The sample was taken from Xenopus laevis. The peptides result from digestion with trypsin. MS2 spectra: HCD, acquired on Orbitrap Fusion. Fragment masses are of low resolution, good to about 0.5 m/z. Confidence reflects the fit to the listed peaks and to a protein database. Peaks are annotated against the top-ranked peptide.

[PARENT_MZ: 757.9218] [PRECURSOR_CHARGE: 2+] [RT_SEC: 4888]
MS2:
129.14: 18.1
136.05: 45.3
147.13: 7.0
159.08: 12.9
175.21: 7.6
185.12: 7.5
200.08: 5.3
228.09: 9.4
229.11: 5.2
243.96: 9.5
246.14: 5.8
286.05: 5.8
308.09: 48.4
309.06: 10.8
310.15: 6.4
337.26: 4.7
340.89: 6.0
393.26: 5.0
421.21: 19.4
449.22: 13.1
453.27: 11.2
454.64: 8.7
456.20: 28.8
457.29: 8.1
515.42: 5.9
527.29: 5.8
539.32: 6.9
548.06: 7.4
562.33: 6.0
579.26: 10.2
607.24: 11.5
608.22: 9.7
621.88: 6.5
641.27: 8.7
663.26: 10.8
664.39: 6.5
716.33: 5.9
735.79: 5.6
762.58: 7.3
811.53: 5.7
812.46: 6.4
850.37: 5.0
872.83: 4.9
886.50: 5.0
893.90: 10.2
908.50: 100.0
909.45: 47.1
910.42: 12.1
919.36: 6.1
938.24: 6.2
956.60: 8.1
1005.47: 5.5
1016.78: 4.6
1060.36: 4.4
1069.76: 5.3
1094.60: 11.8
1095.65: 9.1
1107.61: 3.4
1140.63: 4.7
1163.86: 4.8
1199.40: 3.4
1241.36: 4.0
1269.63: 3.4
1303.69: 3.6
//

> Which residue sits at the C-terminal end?
The residue is lysine (K).

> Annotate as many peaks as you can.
[(129.14, "y_1-H2O"), (136.05, "Y immonium"), (147.13, "y_1"), (159.08, "W immonium"), (228.09, "y_2-H2O"), (246.14, "y_2"), (308.09, "b_3"), (393.26, "a_4"), (421.21, "b_4"), (454.64, "y_9(2+)"), (456.20, "y_4"), (457.29, "y_4 M+1"), (527.29, "y_5"), (579.26, "a_5"), (607.24, "b_5"), (641.27, "y_6"), (811.53, "y_8"), (908.50, "y_9"), (909.45, "y_9 M+1"), (1094.60, "y_10"), (1095.65, "y_10 M+1"), (1269.63, "b_12")]

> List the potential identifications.
SGYLWPGLNAPIVK (very high, 99%)